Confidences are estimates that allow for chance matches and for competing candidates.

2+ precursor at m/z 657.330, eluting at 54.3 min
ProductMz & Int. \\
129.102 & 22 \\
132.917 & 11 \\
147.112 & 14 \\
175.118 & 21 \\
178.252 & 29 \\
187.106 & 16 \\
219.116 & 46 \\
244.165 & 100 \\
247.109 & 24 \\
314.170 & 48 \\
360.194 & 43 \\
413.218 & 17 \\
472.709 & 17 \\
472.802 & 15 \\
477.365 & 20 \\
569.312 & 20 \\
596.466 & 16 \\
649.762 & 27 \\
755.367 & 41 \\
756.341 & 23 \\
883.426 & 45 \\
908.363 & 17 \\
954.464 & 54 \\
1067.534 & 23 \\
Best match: M(ox)VLAGAGAVDHEK
Match probability: 0.99
PTMs: oxidation on M1
Chemical formula: C55H92N16O19S
Matched intensity: 46%
Backbone bonds with an ion: 6 of 12
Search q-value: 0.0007
Neutral mass: 1312.645 Da
Residues the ladder does not order: M1-V2, G5-A6, G7-D10, H11-E12
Peak annotations:
| m/z | ion |
|---|---|
| 147.11 | y1 |
| 413.22 | y3 |
| 755.37 | y7 |
| 883.43 | y9 |
| 954.46 | y10 |
| 1067.53 | y11 |
| 247.11 | b2 |
| 360.19 | b3 |
| 129.10 | y1-H2O |
| 219.12 | a2 |

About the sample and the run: Sample details: organism: Saccharomyces cerevisiae. Proteolysis was carried out with trypsin. Fragmentation method: HCD.